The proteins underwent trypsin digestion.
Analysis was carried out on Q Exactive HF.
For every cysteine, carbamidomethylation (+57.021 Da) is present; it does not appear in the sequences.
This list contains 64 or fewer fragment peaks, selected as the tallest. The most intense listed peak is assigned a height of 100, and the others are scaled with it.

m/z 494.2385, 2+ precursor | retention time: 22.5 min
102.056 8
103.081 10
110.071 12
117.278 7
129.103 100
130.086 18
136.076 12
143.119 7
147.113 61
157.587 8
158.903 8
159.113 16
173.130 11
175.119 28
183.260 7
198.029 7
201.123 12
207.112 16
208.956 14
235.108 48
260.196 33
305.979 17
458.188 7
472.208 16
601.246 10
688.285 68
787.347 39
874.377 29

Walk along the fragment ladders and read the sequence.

The precursor is at m/z 494.2385, its charge is 2+, and its neutral mass is 986.462 Da.

From the C-terminus, the y series, with water plus one proton (19.018) as its origin:
y1 175.119: +156.101 = R
y3 472.208: +297.089 = maybe C(+57.02) + H; order not shown
y4 601.246: +129.038 = E
y5 688.285: +87.039 = S
y6 787.347: +99.062 = V
y7 874.377: +87.030 = S
The gap from the last y ion to the whole peptide (MH+) is 113.09, which corresponds to L/I

Partial sequence: LSVSE[297.089]R. L is written for L/I.

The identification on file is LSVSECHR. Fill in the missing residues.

C[+57.0215]H accounts for the 297.089 gap (calc. 297.090).
Its calculated mass is 986.460 Da, and the precursor gives 986.462.

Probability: 0.99
Marked peaks: 688.285 y5+, 787.347 y6+, 874.377 y7+, 175.119 y1+, 472.208 y3+, 201.123 b2+, 110.071 immonium H, 173.130 a2+, 601.246 y4+, 102.056 immonium E